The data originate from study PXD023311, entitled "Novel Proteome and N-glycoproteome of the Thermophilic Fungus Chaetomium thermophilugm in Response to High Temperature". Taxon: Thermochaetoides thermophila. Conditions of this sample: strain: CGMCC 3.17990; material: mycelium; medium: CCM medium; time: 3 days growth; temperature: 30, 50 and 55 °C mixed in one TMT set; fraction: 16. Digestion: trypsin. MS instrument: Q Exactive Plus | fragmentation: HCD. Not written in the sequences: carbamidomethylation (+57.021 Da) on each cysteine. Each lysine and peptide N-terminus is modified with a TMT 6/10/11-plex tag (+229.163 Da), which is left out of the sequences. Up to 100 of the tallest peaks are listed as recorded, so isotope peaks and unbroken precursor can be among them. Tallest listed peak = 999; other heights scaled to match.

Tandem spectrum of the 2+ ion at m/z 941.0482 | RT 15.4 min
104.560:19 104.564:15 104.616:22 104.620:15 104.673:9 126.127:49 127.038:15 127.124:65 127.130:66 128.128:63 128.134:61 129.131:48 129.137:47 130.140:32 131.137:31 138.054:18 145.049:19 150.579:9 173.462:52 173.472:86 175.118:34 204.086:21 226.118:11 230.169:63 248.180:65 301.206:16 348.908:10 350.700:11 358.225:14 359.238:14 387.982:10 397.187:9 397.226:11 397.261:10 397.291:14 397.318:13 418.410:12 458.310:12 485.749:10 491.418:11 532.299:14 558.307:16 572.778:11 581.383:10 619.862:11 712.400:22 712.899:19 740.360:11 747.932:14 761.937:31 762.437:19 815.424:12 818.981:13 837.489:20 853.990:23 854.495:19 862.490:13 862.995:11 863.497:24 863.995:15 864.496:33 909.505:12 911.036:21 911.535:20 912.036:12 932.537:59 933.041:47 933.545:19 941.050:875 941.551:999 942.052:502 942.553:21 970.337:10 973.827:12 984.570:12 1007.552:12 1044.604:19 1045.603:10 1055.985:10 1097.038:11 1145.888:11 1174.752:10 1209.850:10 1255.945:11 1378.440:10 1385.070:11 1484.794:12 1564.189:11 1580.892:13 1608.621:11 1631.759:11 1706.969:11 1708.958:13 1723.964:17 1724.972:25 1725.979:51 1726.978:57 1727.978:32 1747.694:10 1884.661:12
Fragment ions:
| m/z | ion |
|---|---|
| 175.118 | y1 +R |
| 359.238 | y3 +LA |
| 458.310 | y4 +V |
| 837.489 | y7 +HLE |
| 1580.892 | y12 |
| 301.206 | b1 +A |
| 358.225 | b2 +G |
| 558.307 | b4 +AE |
| 1044.604 | b6 +KE |
| 712.400 | b9++ +HLE |
| 761.937 | b10++ +V |
| 1706.969 | b12 +LA |
| 853.990 | b12++ |
| 932.537 | prec-NH3++ |
| 941.050 | prec++ |
| 230.169 | whole tag |
| 126.127 | reporter ion |
| 127.124 | reporter ion |
| 127.130 | reporter ion |
| 128.128 | reporter ion |
| 128.134 | reporter ion |
| 129.131 | reporter ion |
| 129.137 | reporter ion |
| 130.140 | reporter ion |
| 131.137 | reporter ion |
| 712.899 | b9++ 13C |
| 762.437 | b10++ 13C |
| 854.495 | b12++ 13C |
| 933.041 | prec-NH3++ 13C |
| 933.545 | prec-NH3++ 13C2 |
| 941.551 | prec++ 13C |
| 942.052 | prec++ 13C2 |
| 942.553 | prec++ 13C3 |
| 1045.603 | b6 13C |
Proposed peptide: AGAEKEHLEVLAR
Estimated confidence: 0.99
Modified residues: only the fixed ones; Monoisotopic mass: 1880.0885 Da; Matched intensity: 75%; Backbone bonds with an ion: 7 of 12; From protein: Eukaryotic translation initiation factor 3 subunit A (TIF32, G0SHB1); Species: Chaetomium thermophilum; Stretches of unproven order: A3-E4, K5-E6, H7-E9, L11-A12